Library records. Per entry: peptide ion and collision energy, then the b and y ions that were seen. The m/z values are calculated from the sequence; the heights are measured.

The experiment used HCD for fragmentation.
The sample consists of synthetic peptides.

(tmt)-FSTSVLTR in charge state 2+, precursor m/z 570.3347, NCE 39
• 175.119,100 (y1)
• 276.167,10 (y2)
• 377.239,24 (b1)
• 389.251,7 (y3)
• 464.271,11 (b2)
• 565.318,13 (b3)
• 575.351,8 (y5)
• 652.350,60 (b4)
• 676.399,9 (y6)
• 751.419,57 (b5)
• 763.431,28 (y7)
• 864.503,24 (b6)
• 965.551,13 (b7)

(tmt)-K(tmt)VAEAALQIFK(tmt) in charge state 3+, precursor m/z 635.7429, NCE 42
• 262.176,2 (y2(2+))
• 294.218,10 (b1(2+))
• 343.752,12 (b2(2+))
• 376.276,45 (y1)
• 379.270,17 (b3(2+))
• 443.792,87 (b4(2+))
• 479.310,100 (b5(2+))
• 514.829,91 (b6(2+))
• 523.344,76 (y2)
• 571.371,27 (b7(2+))
• 587.428,10 (b1)
• 635.400,21 (b8(2+))
• 636.428,37 (y3)
• 686.497,5 (b2)
• 757.534,4 (b3)
• 764.487,17 (y4)
• 765.476,5 (b10(2+))
• 877.571,6 (y5)
• 886.576,12 (b4)
• 948.608,3 (y6)
• 957.613,13 (b5)
• 1019.645,2 (y7)
• 1028.651,14 (b6)
• 1141.734,6 (b7)
• 1219.725,1 (y9)
• 1269.793,2 (b8)

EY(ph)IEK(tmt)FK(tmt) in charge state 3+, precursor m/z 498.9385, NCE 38
• 373.080,12 (b2)
• 376.276,59 (y1)
• 440.805,87 (y3(2+))
• 505.326,100 (y4(2+))
• 523.344,61 (y2)
• 561.868,55 (y5(2+))
• 683.383,6 (y6(2+))

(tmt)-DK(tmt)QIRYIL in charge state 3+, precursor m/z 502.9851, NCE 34
• 132.102,28 (y1)
• 245.186,8 (y2)
• 345.197,38 (b1)
• 351.731,19 (b2(2+))
• 415.760,100 (b3(2+))
• 472.302,43 (b4(2+))
• 550.353,11 (b5(2+))
• 581.879,72 (y7(2+))
• 631.885,8 (b6(2+))
• 805.493,8 (y6)

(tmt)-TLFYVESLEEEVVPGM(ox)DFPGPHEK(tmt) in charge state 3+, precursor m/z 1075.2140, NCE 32
• 321.692,2 (y3(2+))
• 331.218,4 (b1)
• 370.219,5 (y4(2+))
• 376.276,15 (y1)
• 398.729,2 (y5(2+))
• 444.302,5 (b2)
• 447.256,33 (y6(2+))
• 505.318,9 (y2)
• 520.790,25 (y7(2+))
• 591.370,14 (b3)
• 642.377,4 (y3)
• 651.821,3 (y9(2+))
• 680.332,3 (y10(2+))
• 728.858,100 (y11(2+))
• 739.430,9 (y4)
• 754.434,24 (b4)
• 778.392,15 (y12(2+))
• 796.451,11 (y5)
• 853.502,32 (b5)
• 892.448,2 (y14(2+))
• 893.504,51 (y6)
• 982.545,33 (b6)
• 1040.573,18 (y7)
• 1069.577,29 (b7)
• 1155.600,4 (y8)
• 1182.661,17 (b8)
• 1311.703,18 (b9)
• 1359.656,2 (y10)
• 1440.746,7 (b10)
• 1456.709,37 (y11)
• 1555.778,3 (y12)
• 1569.789,11 (b11)
• 1668.857,7 (b12)
• 1767.925,7 (b13)